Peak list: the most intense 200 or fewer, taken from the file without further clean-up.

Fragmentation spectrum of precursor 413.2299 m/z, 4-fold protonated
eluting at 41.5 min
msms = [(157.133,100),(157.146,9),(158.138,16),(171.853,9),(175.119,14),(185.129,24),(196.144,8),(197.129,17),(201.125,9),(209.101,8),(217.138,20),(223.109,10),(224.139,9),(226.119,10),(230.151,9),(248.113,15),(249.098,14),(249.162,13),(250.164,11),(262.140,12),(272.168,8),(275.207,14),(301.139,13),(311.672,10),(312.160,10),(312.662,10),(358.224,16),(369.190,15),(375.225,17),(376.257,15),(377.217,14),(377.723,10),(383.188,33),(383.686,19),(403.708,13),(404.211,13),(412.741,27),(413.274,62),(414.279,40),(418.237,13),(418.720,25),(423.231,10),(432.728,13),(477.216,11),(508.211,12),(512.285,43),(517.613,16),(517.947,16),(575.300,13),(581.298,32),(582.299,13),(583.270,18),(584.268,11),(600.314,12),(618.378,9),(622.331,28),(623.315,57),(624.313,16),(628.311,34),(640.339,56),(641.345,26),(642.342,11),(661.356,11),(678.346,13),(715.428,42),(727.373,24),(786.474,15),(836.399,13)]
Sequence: VDRLDGAHAPELTKK (99%)
Monoisotopic mass: 1648.8897 Da
Precursor error: +0.5 ppm
Bonds covered: 7 of 14
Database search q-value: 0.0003
Source protein: Glutaredoxin-3 (Glrx3, Q9CQM9)
Position in protein: 99-113
Precursor neutral mass: 1648.890 Da
Residues the ladder does not order: D2-A7, E11-L12
Fragment annotation: 275.21 = y2, 376.26 = y3, 618.38 = y5, 715.43 = y6, 358.22 = y6^2, 786.47 = y7, 517.61 = y14^3, 727.37 = b7, 432.73 = b8^2, 575.30 = y11-17^2, 581.30 = b5-18, 517.95 = y14^3+i, 582.30 = b5-18+i

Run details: This one is from Mus musculus. Protein cleavage by trypsin. Spectra from Orbitrap Exploris 480, fragmentation method HCD.